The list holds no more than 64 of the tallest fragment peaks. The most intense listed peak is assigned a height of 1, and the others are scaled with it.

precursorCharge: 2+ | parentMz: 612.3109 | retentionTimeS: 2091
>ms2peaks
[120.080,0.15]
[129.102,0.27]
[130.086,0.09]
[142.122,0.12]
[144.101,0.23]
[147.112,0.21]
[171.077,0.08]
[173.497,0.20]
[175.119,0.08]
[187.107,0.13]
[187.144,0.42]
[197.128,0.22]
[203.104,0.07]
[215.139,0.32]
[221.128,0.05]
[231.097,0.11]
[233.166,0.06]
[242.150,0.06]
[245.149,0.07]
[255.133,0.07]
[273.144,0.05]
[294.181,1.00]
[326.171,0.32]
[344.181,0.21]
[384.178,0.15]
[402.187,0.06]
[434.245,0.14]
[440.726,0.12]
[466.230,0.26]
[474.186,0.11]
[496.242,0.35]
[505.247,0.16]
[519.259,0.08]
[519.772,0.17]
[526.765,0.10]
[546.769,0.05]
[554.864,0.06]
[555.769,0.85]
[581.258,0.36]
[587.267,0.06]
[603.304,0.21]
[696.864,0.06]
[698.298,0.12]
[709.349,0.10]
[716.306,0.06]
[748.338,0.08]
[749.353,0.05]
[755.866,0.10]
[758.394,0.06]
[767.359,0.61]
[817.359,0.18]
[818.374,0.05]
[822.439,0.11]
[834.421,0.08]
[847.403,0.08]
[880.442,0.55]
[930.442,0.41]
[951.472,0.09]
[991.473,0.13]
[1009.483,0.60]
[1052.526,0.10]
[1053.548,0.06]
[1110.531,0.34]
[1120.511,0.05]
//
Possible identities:
- ITEIK(+58.01)DGDFK - 0.75
Neutral mass: 1222.607 Da
Assignments:
imm. F: 120.080
y(1)-H2O: 129.102
y(1)-NH3: 130.086
y(1): 147.112
a(2): 187.144
b(2)-H2O: 197.128
internal TE-CO: 203.104
b(2): 215.139
internal TE: 231.097
y(2): 294.181
b(3)-H2O: 326.171
b(3): 344.181
y(6)(2+): 384.178
y(7)(2+): 440.726
y(4): 466.230
internal K(+58.01)DGD: 474.186
y(8)-H2O(2+): 496.242
y(8)(2+): 505.247
y(9)-H2O(2+): 546.769
y(9)(2+): 555.769
y(5): 581.258
parent-H2O(2+): 603.304
y(6)-H2O: 749.353
b(6): 758.394
y(6): 767.359
y(7): 880.442
b(8): 930.442
y(8)-H2O: 991.473
y(8): 1009.483
y(9): 1110.531

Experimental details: Sample: Sus scrofa. Sample conditions: material: small intestinal submucosa; treatment: decellularized (commercial). The protease here was trypsin. The measurements were made on Orbitrap Fusion.